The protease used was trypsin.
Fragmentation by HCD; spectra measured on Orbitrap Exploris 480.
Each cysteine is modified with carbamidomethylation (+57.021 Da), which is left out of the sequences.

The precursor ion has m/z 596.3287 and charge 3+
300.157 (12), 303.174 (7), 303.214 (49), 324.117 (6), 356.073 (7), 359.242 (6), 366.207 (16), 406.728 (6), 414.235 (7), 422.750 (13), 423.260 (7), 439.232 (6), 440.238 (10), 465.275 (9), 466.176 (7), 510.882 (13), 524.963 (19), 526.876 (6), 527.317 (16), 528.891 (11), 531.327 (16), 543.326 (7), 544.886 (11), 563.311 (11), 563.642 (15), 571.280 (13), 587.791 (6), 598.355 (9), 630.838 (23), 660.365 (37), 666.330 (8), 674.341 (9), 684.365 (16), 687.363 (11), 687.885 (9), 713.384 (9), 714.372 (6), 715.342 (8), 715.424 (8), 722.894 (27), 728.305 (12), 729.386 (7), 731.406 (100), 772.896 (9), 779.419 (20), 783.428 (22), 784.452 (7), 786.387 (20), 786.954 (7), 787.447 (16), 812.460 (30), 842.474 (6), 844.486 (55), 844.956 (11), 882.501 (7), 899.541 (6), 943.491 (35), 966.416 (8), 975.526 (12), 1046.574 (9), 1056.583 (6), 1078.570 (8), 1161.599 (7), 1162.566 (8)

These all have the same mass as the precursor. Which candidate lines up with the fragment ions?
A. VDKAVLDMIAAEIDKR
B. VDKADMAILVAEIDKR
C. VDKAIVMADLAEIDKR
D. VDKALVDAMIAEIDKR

Answer: D

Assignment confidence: 99%
Marked peaks:
mz,ion
303.214,y2
366.207,y6++
406.728,b8++
414.235,b4
422.750,y7++
524.963,y14+++
527.317,b5
531.327,y4
563.311,y15+++
563.642,y15+++ isotope
630.838,y11++
660.365,y5
687.363,y12++
713.384,y6-H2O
714.372,y6-NH3
722.894,y13++
731.406,y6
784.452,a8
786.954,y14++
812.460,b8
844.486,y7
943.491,b9
975.526,y8
1046.574,y9
1056.583,b10
1161.599,y10